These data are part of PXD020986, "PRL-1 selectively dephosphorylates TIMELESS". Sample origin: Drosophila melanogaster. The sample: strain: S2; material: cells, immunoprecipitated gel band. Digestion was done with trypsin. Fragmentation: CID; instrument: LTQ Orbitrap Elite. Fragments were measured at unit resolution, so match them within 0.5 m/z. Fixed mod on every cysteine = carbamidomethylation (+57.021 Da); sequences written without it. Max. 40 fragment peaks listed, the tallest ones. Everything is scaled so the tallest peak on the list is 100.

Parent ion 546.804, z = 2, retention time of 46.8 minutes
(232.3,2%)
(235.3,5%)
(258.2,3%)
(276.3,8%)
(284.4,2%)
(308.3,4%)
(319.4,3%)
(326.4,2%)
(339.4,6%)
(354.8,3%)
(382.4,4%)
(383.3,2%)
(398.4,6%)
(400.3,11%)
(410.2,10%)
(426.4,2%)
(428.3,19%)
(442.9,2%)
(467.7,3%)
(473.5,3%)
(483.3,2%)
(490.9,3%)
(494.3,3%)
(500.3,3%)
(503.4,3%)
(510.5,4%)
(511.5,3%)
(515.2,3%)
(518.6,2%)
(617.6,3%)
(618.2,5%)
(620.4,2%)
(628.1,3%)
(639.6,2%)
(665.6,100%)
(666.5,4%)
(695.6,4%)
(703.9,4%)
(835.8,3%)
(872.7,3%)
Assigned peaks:
398.4  y4
511.5  y5 +I
665.6  y7 +PG
258.2  b3 +GAE
428.3  b5 +GL
695.6  b8 +PGI
284.4  y3-NH3
400.3  a5
666.5  y7 iso1
Ranking:
1) GAEGLPGIPGPK	99%
PTMs: none
Intensity explained: 58%
Bonds covered: 4 of 11
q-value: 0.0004
Precursor neutral mass: 1091.593 Da
Order not shown by the fragments: G1-E3, G4-L5, P6-G7, P9-K12